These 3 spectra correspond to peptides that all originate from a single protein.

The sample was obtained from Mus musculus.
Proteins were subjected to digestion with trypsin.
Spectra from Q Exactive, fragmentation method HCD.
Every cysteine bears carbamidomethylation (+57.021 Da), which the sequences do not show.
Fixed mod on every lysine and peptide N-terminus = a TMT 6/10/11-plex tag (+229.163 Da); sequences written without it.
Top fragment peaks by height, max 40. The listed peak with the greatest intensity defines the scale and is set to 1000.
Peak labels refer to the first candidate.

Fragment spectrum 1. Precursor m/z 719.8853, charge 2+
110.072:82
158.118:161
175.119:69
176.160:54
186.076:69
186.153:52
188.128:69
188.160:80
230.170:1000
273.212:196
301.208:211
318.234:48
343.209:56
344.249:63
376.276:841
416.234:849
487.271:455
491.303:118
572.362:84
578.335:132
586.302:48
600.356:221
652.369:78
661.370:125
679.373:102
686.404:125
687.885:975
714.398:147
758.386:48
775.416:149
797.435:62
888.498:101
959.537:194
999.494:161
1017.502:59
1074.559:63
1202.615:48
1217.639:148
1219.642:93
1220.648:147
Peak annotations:
* 376.28 = y1
* 491.30 = y2
* 578.34 = y3
* 301.21 = b1
* 416.23 = b2
* 487.27 = b3
* 600.36 = b4
* 714.40 = b5
* 661.37 = y4-CH4SO
* 775.42 = y5-CH4SO
* 888.50 = y6-CH4SO
* 959.54 = y7-CH4SO
* 1074.56 = y8-CH4SO
* 797.44 = b6-CH4SO
* 999.49 = b8-CH4SO
* 273.21 = a1
* 572.36 = a4
* 686.40 = a5
* 687.89 = prec-CH4SO++
* 230.17 = tag ion
Hits: {"AN[Deamidated]AINM[Oxidation]SDK": 0.99}

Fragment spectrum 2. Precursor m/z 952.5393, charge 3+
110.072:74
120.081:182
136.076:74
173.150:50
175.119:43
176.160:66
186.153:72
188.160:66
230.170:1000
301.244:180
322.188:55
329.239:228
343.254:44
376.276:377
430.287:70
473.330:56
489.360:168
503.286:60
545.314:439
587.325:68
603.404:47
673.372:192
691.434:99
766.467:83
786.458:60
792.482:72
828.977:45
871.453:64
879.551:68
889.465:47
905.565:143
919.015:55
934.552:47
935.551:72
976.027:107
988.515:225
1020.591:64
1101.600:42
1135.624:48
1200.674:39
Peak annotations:
* 376.28 = y1
* 489.36 = y2
* 691.43 = y3
* 792.48 = y4
* 905.57 = y5
* 1020.59 = y6
* 1135.62 = y7
* 934.55 = y11++
* 329.24 = b1
* 430.29 = b2
* 545.31 = b3
* 673.37 = b4
* 786.46 = b5
* 988.52 = b7
* 1101.60 = b8
* 1200.67 = b9
* 976.03 = b13++
* 301.24 = a1
* 136.08 = imm Y
* 230.17 = tag ion
Hits: {"VTDQISDIVYKDDLTW[Oxidation]LK": 0.90}

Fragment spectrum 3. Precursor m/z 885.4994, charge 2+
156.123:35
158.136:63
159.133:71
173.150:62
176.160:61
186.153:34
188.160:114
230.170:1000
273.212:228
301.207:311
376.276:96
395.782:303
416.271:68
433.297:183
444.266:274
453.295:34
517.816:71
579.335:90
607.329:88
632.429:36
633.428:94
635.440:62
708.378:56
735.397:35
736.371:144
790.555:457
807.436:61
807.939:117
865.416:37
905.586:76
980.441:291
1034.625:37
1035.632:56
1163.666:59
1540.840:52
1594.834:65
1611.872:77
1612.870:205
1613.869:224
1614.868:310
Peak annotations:
* 376.28 = y1
* 433.30 = y2
* 790.56 = y3
* 905.59 = y4
* 453.30 = y4++
* 1034.63 = y5
* 517.82 = y5++
* 1163.67 = y6
* 735.40 = y8++
* 301.21 = b1
* 444.27 = b2
* 607.33 = b3
* 736.37 = b4
* 865.42 = b5
* 980.44 = b6
* 273.21 = a1
* 416.27 = a2
* 579.34 = a3
* 708.38 = a4
* 230.17 = tag ion
Hits: {"AE[Methyl]YEEDKGK": 0.90}

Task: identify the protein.
Nebulin (Neb, A0A571BF58).